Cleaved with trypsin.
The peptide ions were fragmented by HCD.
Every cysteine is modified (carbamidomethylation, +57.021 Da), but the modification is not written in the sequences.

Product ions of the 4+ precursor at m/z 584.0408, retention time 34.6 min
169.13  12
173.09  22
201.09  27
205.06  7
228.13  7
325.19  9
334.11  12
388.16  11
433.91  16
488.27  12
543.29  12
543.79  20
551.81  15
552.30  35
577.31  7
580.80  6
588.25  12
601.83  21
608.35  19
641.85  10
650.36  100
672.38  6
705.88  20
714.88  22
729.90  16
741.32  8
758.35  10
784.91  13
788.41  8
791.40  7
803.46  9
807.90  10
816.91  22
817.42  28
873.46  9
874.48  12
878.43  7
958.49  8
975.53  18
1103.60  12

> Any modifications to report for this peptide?
Yes (oxidation on M8).

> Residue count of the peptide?
21 residues long.

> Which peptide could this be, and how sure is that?
* AELNCLGM[+15.9949]EPVQTANSRNGKK (0.99)

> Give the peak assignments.
a(2) 173.09
b(2) 201.09
internal GM[+15.9949] 205.06
internal LN 228.13
internal PVQ 325.19
internal GM[+15.9949]E 334.11
internal LNC 388.16
y(12)^3+ 433.91
y(9)^2+ 488.27
y(10)-18^2+ 543.29
y(10)-17^2+ 543.79
y(10)^2+ 552.30
b(5) 588.25
y(11)^2+ 601.83
y(12)-17^2+ 641.85
y(12)^2+ 650.36
y(6)-17 672.38
y(13)-18^2+ 705.88
y(13)^2+ 714.88
b(7)-17 741.32
b(7) 758.35
y(15)-64^2+ 784.91
y(14)^2+ 788.41
y(7) 803.46
y(15)-18^2+ 807.90
y(15)^2+ 816.91
y(15)^2+ 13C 817.42
y(16)^2+ 873.46
y(8) 874.48
y(9)-17 958.49
y(9) 975.53
y(10) 1103.60

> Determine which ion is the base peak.
m/z 650.36 is assigned as y(12)^2+, that is, the last 12 residues (PVQTANSRNGKK), charge 2+.

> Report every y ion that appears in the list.
y7, y8, y9, y10, y11, y12, y13, y14, y15 and y16.